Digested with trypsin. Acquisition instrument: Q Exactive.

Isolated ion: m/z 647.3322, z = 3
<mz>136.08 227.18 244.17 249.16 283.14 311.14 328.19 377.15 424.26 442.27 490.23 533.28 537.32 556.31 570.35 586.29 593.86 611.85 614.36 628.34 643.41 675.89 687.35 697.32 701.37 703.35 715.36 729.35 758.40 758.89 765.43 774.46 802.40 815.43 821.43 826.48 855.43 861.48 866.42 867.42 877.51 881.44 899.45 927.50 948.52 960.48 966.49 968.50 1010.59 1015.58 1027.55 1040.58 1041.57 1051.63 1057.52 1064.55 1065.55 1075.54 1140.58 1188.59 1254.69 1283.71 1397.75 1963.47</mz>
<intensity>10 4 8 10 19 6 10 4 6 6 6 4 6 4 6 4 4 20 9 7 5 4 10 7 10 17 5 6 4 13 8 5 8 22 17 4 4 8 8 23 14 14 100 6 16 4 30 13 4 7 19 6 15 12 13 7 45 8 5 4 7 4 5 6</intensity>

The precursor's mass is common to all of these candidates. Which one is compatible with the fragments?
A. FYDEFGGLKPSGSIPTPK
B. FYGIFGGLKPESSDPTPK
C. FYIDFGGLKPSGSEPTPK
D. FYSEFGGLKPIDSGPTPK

Option C. A count of matched b and y ions gives 4 for A, 6 for B, 11 for C and 4 for D.

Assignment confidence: secure
Peak identities: 136.08 immonium Y, 244.17 y2, 283.14 a2, 311.14 b2, 377.15 internal-DFGG, 424.26 y4-H2O, 442.27 y4, 701.37 y14²⁺, 715.36 y7, 758.89 y15²⁺, 802.40 y8, 815.43 y16²⁺, 881.44 y9-H2O, 899.45 y9, 1027.55 y10, 1254.69 y13